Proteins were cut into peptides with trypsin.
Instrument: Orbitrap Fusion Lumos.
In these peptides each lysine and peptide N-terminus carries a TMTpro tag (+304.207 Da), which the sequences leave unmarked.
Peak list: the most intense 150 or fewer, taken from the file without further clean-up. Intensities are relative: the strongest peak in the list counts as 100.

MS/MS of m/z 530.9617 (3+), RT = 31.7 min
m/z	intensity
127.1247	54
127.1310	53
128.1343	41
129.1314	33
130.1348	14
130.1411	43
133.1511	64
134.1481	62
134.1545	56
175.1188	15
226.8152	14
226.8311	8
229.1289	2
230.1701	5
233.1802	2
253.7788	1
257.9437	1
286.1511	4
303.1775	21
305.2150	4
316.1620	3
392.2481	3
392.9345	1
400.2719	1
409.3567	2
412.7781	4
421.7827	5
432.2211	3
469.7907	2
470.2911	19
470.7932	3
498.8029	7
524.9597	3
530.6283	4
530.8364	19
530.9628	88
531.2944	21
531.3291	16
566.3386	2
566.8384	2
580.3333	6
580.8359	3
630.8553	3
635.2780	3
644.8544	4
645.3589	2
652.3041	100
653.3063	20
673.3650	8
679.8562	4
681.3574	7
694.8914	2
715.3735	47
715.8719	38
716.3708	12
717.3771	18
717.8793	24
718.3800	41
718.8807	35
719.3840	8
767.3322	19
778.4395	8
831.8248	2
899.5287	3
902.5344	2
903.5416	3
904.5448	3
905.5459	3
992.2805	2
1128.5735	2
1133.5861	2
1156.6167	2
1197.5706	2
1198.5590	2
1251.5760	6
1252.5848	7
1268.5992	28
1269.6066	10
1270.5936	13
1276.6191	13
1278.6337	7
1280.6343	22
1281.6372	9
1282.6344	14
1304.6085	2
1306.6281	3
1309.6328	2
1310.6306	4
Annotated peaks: 175.1188 [y1 +R], 303.1775 [y3 +GA], 432.2211 [y4 +E], 652.3041 [y6 +GY], 767.3322 [y7 +N(+0.98)], 392.2481 [b1 +S], 412.7781 [b2²⁺ +K], 470.2911 [b3²⁺ +N(+0.98)], 498.8029 [b4²⁺ +G], 580.3333 [b5²⁺ +Y], 644.8544 [b6²⁺ +E], 673.3650 [b7²⁺ +G], 229.1289 [y2-NH3], 286.1511 [y3-NH3], 635.2780 [y6-NH3], 524.9597 [prec-H2O³⁺], 530.9628 [prec³⁺], 305.2150 [tag ion], 127.1247 [reporter], 127.1310 [reporter], 128.1343 [reporter], 129.1314 [reporter], 130.1348 [reporter], 130.1411 [reporter], 133.1511 [reporter], 134.1481 [reporter], 134.1545 [reporter], 470.7932 [b3²⁺ M+1], 531.2944 [prec³⁺ M+1], 580.8359 [b5²⁺ M+1], 645.3589 [b6²⁺ M+1], 653.3063 [y6 M+1]
Best hit: SKN(+0.98)GYEGAR, very high
Theoretical neutral mass: 1589.8659 Da | Explained intensity: 61% | Cleavages seen: 8 of 8 | Order taken from the database: none